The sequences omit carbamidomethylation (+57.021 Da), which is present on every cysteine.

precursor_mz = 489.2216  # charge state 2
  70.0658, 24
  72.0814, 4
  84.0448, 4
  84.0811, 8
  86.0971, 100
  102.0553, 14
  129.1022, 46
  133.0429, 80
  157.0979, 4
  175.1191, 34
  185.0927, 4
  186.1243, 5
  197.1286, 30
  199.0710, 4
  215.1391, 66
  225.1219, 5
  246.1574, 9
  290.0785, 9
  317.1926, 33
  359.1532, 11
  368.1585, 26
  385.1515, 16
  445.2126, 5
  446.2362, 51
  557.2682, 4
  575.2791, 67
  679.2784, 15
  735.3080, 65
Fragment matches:
  175.1191 y1
  246.1574 y2
  317.1926 y3
  446.2362 y4
  575.2791 y5
  735.3080 y6
  368.1585 y6++
  557.2682 y5-H2O
  359.1532 y6-H2O++
  225.1219 b2-H2O
  385.1515 b3-H2O
  102.0553 a1
  215.1391 a2
  290.0785 int(CE)
  84.0448 imm(E-H2O)
  86.0971 imm(L/I)
  133.0429 imm(C(cam))
Putative peptide: ELCEEAAR 99%
Modifications: only the fixed ones
Formula: C38H64N12O16S
Error: +0.3 ppm
Bond coverage: 6 of 7
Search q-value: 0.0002
From protein: 4,5-dioxygenase (PP_0081, Q88RP8)
Position in protein: 36-43
Stretches of unproven order: E1-L2

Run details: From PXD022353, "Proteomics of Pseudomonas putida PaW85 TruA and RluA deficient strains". The analysed material came from Pseudomonas putida KT2440. The sample: strain: PaW85 (KT2440 isogenic); material: whole cells; genotype: truA deletion; medium: M9 glucose + casamino acids; time: mid-log phase. Digestion enzyme: trypsin. Instrument of acquisition: LTQ Orbitrap XL.